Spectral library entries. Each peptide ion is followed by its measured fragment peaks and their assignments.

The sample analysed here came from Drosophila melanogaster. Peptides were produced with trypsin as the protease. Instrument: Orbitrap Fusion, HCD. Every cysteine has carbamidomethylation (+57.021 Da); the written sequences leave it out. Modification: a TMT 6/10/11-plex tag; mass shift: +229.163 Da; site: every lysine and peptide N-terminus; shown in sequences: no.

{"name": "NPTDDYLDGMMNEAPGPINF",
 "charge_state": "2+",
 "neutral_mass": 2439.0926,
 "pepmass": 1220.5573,
 "ms2": {"136.076": [18, "imm Y"], "138.055": 20, "155.081": [73, "PG internal"], "167.081": 22, "175.119": 15, "183.149": [92, "PI-CO internal"], "211.144": [26, "PI internal"], "227.956": 14, "230.170": [68, "whole tag"], "240.170": 23, "252.134": [37, "PGP internal"], "263.102": [14, "y2-NH3"], "268.165": [16, "GPI internal"], "280.128": [48, "y2"], "316.217": [20, "a1"], "325.186": [30, "PIN internal"], "326.171": 14, "337.223": 99, "344.213": [92, "b1"], "365.218": [64, "PGPI internal"], "434.240": 19, "462.235": 25, "479.261": [23, "PGPIN internal"], "480.245": 16, "490.265": [27, "y4"], "547.287": [14, "y5"], "627.315": [12, "y6-NH3"], "644.339": [88, "y6"], "657.340": [58, "b4"], "772.367": [100, "b5"], "935.430": [49, "b6"], "1048.512": [18, "b7"], "1049.523": 24, "1163.541": [48, "b8"], "1164.545": [48, "b8 M+1"], "1324.608": 16, "1351.600": [18, "b10"], "1596.681": [13, "b12"], "1597.684": [16, "b12 M+1"], "1726.736": 15}}
Conf.: confident, 99%

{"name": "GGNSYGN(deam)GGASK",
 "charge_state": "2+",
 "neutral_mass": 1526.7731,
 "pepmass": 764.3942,
 "ms2": {"173.149": 7, "175.119": 7, "176.159": 9, "188.159": 8, "230.170": [100, "whole tag"], "376.275": [44, "y1"], "416.234": 18, "447.312": 8, "450.740": 7, "451.241": 8, "458.256": [10, "b3"], "463.307": [9, "y2"], "472.261": 12, "491.302": 10, "517.292": [9, "a4"], "536.782": 12, "545.288": [11, "b4"], "550.780": 12, "562.340": 11, "648.387": [66, "y5"], "656.818": 10, "657.321": 11, "680.355": [14, "a5"], "691.382": 9, "700.354": 20, "702.880": 8, "708.351": [12, "b5"], "755.388": [11, "prec-H2O^2"], "755.870": 8, "783.383": 11, "820.432": [19, "y7"], "880.399": [55, "b7"], "1072.558": 11, "1081.427": 7, "1101.554": 8, "1112.513": 9, "1298.609": 8, "1352.604": 8, "1369.634": 40, "1372.638": 21}}
Conf.: confident, 99%